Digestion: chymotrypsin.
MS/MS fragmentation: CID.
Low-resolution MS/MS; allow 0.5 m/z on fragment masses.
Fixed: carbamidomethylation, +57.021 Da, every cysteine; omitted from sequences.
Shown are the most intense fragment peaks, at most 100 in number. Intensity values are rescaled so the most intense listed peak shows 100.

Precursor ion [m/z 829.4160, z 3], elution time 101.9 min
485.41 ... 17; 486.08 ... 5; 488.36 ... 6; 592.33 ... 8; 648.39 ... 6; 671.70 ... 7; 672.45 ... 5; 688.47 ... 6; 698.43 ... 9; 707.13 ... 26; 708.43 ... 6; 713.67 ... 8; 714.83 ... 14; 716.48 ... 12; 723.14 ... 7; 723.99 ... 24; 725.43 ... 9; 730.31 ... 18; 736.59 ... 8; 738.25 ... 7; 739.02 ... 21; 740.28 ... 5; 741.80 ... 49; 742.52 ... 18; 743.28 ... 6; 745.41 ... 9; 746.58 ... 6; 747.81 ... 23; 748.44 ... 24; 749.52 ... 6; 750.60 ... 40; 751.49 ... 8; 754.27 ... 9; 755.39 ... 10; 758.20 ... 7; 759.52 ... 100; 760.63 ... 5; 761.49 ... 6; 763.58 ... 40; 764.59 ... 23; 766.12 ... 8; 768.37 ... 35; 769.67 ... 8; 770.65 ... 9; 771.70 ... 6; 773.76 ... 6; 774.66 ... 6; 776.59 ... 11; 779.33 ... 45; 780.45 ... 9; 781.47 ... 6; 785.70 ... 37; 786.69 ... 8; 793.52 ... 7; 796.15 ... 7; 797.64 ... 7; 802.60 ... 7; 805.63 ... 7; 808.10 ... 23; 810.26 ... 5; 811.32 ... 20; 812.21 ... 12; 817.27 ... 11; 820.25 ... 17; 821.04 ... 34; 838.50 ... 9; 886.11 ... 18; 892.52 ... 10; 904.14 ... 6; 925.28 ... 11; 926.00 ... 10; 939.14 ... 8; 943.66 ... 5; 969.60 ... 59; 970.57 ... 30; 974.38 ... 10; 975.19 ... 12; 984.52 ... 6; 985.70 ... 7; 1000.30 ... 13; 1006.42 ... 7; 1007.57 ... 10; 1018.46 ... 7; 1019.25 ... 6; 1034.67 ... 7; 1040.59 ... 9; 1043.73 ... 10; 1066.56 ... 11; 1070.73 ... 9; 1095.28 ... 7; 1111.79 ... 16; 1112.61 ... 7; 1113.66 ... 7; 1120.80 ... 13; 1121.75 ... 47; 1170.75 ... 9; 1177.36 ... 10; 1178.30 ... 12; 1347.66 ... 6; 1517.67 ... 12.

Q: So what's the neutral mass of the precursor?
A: A neutral mass of 2485.226 Da follows from (m/z − 1.00728) × 3.

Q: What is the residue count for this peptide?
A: The peptide is 24 residues long.

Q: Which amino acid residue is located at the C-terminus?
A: The residue is leucine or isoleucine (L/I).

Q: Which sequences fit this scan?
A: RGQTGGDVNVEM(ox)DAAPGVDLSRIL
Probability correct: 99%

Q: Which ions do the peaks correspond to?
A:
- 485.41: y9 2+
- 488.36: y4
- 688.47: b13 2+
- 698.43: y6-H2O
- 714.83: b14-H2O 2+
- 716.48: y6
- 723.99: b14 2+
- 750.60: b15-H2O 2+
- 754.27: b8-NH3
- 759.52: b15 2+
- 785.70: b23 3+
- 808.10: b16 2+
- 886.11: b18 2+
- 943.66: b19 2+
- 969.60: y9
- 970.57: y9 M+1
- 984.52: b10
- 1000.30: b20 2+
- 1040.59: y10
- 1043.73: b21 2+
- 1111.79: y11
- 1112.61: y11 M+1
- 1121.75: b22 2+
- 1178.30: b23 2+
- 1517.67: b15